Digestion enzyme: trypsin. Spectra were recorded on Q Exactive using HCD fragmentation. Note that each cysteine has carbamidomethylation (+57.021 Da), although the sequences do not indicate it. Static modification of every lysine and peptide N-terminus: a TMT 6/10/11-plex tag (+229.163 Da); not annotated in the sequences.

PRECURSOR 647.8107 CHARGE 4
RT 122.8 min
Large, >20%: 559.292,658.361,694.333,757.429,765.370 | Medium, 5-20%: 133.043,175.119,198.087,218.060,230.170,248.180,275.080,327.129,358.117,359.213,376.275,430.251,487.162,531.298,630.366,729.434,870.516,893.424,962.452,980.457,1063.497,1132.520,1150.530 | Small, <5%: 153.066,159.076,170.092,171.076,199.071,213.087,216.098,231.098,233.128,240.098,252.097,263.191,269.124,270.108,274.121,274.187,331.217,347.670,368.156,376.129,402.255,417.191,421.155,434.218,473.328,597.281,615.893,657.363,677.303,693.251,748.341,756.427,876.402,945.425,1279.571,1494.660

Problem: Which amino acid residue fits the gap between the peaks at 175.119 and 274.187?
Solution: Delta = 99.068; match: valine (V) (residue mass 99.068).

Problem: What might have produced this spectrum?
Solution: EAEVVLCGGTESM[Oxidation]SQAPYCVR - very likely, 90%

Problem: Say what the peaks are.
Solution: immonium C(cam) 133.04; GT internal 159.08; y1 175.12; SQ-H2O internal 198.09; TE-H2O internal 213.09; SQ internal 216.10; CG internal 218.06; tag ion 230.17; TE internal 231.10; LC internal 274.12; y2 274.19; CGG internal 275.08; a1 331.22; y5²⁺ 347.67; b1 359.21; CGGT internal 376.13; a2 402.26; y3-NH3 417.19; PYC internal 421.16; b2 430.25; y3 434.22; a3 531.30; b3 559.29; y4 597.28; a4 630.37; b4 658.36; y5-NH3 677.30; y5 694.33; a5 729.43; y6-NH3 748.34; b5 757.43; y6 765.37; b6 870.52; y7-NH3 876.40; y7 893.42; y8-H2O 962.45; y8 980.46; y9-CH4SO 1063.50; y10-CH4SO 1150.53; y11-CH4SO 1279.57; y14-CH4SO 1494.66

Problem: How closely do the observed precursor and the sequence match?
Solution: The computed m/z is 647.8053; the error is therefore +8.4 ppm.

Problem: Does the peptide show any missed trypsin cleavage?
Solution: Zero.